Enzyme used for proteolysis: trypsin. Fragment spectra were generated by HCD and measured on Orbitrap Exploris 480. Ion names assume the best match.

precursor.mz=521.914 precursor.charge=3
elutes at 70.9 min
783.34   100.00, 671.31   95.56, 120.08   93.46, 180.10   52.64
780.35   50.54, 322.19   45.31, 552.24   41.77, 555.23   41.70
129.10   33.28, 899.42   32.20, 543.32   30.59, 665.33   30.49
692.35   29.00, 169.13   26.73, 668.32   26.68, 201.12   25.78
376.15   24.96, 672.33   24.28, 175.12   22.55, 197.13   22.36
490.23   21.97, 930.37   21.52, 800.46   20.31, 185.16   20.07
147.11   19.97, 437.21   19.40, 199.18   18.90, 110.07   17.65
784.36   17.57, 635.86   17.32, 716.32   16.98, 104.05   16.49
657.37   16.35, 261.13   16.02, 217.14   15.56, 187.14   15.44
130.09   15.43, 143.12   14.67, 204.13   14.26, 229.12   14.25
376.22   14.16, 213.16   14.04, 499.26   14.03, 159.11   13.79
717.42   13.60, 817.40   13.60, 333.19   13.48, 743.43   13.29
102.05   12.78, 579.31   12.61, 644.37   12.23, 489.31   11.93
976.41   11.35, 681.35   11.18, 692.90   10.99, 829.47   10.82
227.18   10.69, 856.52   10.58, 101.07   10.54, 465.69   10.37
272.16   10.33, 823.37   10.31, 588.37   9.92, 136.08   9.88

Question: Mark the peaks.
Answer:
102.05: imm. E
120.08: b2-NH3^2+
175.12: y1
322.19: y2
437.21: y3
499.26: b4
552.24: y4
665.33: y5
671.31: b6
780.35: y6
899.42: b8

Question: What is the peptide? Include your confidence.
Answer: VRENGDIDLDDFR, probability 90%
Further peaks fit a co-eluting peptide: LM[+15.9949]DIGC[+57.0215]YR (2+), giving b2 261.13, b3 376.15, y4 555.23, y5 668.32, y6 783.34